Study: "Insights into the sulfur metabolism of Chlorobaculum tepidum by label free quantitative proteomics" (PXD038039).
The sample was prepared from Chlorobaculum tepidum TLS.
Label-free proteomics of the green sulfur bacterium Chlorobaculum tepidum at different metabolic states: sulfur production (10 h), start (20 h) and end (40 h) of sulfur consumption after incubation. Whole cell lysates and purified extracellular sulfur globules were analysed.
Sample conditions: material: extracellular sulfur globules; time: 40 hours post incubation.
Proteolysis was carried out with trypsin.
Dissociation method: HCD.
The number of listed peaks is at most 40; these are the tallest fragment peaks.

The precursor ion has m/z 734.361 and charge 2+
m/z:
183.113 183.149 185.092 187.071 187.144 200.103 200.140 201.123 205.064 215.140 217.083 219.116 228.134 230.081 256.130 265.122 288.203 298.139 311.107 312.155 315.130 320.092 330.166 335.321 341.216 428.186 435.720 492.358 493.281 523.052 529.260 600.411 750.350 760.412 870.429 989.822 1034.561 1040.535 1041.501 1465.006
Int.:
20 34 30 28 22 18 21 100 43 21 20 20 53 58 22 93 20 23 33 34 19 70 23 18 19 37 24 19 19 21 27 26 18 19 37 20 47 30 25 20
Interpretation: LTDAQVGNAVAYM(+15.99)V, 0.90
Molecular formula: C63H102N16O22S
Intensity explained: 35%
Bond coverage: 6 of 13
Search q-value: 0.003
From protein: Cytochrome c-555 (CT0075, Q8KG93)
Protein's organism: Chlorobaculum tepidum
Neutral mass: 1466.707 Da
Cleavage: one end was not made by the enzyme
Stretches of unproven order: L1-T2, A4-Q5, V6-A9, V10-A11, M13-V14
Fragment ions:
- 187.144: a2
- 201.123: y2-CH4SO
- 215.140: b2
- 265.122: y2
- 312.155: b3-H2O
- 315.130: internal DAQ
- 330.166: b3
- 428.186: y3
- 529.260: b5
- 870.429: b9
- 1040.535: b11